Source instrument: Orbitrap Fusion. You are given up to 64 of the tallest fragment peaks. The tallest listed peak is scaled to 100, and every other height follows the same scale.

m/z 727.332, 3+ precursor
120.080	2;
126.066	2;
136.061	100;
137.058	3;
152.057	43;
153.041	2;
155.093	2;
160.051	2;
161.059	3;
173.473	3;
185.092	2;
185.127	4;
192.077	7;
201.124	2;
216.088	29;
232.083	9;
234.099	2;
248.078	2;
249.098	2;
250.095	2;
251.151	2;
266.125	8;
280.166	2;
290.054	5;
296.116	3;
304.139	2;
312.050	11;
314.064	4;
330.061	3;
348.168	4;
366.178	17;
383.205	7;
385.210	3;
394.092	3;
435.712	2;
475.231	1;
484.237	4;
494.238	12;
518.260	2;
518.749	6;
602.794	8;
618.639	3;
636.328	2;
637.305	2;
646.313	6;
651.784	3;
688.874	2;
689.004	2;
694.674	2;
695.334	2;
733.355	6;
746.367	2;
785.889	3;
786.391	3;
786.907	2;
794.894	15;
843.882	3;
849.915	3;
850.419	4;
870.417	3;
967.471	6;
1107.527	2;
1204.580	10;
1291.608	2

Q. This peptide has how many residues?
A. The peptide is 19 residues long.

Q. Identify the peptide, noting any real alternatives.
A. DLHQPSLSPAS(ph)PHSQGFER(+10)
Reliability: very high
Competing matches: none close

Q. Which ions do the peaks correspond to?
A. 185.127 = y1, 518.260 = y4, 646.313 = y5, 733.355 = y6, 870.417 = y7, 435.712 = y7^2+, 967.471 = y8, 484.237 = y8^2+, 651.784 = y11^2+, 843.882 = y15^2+, 366.178 = b3, 494.238 = b4, 475.231 = y8-H2O^2+, 518.749 = y9-H3PO4^2+, 1107.527 = y10-H3PO4, 1204.580 = y11-H3PO4, 602.794 = y11-H3PO4^2+, 1291.608 = y12-H3PO4, 746.367 = y14-H3PO4^2+, 794.894 = y15-H3PO4^2+, 348.168 = b3-H2O, 201.124 = a2, 694.674 = p-H3PO4^3+, 385.210 = int. PSLS, 120.080 = immonium F